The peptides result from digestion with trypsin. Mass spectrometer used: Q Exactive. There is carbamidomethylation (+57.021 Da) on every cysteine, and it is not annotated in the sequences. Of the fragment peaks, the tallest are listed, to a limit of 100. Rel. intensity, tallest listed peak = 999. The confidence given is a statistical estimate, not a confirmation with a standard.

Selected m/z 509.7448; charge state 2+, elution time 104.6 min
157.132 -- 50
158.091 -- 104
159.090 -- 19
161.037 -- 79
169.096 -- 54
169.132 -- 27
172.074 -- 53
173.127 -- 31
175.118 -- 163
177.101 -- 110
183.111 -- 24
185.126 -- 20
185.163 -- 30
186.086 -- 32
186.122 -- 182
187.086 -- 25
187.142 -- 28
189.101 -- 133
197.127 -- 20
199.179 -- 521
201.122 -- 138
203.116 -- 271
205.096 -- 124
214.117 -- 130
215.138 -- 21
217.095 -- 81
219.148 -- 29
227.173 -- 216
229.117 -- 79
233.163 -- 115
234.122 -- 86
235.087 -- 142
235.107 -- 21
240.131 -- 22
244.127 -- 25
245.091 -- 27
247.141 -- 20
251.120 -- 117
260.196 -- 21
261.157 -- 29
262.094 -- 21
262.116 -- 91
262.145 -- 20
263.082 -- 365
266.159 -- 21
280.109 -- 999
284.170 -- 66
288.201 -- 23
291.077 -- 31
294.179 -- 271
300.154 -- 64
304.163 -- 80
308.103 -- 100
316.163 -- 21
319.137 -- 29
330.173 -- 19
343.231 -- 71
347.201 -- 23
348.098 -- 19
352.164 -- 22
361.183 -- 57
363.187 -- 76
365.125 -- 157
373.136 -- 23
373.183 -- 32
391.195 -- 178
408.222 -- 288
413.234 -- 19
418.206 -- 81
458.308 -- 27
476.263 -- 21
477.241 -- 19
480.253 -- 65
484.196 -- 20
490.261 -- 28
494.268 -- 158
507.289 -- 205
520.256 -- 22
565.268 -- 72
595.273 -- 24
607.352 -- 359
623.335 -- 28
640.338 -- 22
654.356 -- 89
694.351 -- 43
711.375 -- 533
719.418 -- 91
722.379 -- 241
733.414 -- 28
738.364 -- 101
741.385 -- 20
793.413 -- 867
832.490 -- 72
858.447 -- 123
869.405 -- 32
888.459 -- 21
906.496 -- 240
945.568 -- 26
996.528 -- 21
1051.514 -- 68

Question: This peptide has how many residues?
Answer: 8 amino acid residues.

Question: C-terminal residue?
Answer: The residue is lysine (K).

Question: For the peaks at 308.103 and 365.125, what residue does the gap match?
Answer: The peaks are 57.022 apart, matching glycine (G) with residue mass 57.021.

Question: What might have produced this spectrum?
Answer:
1. CFGFVNFK	near certain, 99%

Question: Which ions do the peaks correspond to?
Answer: 294.179 y2 | 408.222 y3 | 507.289 y4 | 654.356 y5 | 711.375 y6 | 858.447 y7 | 308.103 b2 | 365.125 b3 | 391.195 y3-NH3 | 490.261 y4-NH3 | 694.351 y6-NH3 | 280.109 a2 | 304.163 internal GFV | 352.164 internal FGF | 361.183 internal FVN | 418.206 internal GFVN

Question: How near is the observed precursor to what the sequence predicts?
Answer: The theoretical value, m/z 509.7444, yields a relative error of +0.8 ppm.

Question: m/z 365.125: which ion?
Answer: m/z 365.125 is b3: the first 3 residues (CFG), charge 1+.

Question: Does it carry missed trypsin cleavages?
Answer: Missed cleavages: none.